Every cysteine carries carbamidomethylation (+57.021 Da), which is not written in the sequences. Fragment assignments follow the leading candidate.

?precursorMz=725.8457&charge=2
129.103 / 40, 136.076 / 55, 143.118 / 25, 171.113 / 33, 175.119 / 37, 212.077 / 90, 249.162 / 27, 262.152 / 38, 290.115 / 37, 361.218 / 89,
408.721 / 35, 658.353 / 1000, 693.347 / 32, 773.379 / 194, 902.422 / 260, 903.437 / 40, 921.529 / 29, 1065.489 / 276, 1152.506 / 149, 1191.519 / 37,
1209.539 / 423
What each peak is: 175.119: y1 +R, 262.152: y2 +S, 361.218: y3 +V, 658.353: y6 +PAE, 773.379: y7 +D, 902.422: y8 +E, 1065.489: y9 +Y, 1152.506: y10 +S, 1209.539: y11 +G, 1191.519: y11-H2O, 143.118: internal GI-CO, 171.113: internal GI, 136.076: imm(Y)
Match: AGIGSYEDPAEVSR
Match probability: 99%
Modifications: none
Formula: C61H95N17O24
Theoretical neutral mass: 1449.6736 Da
Precursor error: +2.2 ppm
Bond coverage: 9 of 13
Source protein: UvrABC system protein B (uvrB, Q57C02)
Organism: Brucella abortus
Observed mass: 1449.677 Da
Residues the ladder does not order: A1-I3, P9-E11

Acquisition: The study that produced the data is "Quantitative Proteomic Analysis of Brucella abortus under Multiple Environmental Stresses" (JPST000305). Biological source: Brucella abortus. Experimental condition: strain: 104-M; material: cells. Digestion of the proteins employed trypsin. Acquired on Q Exactive.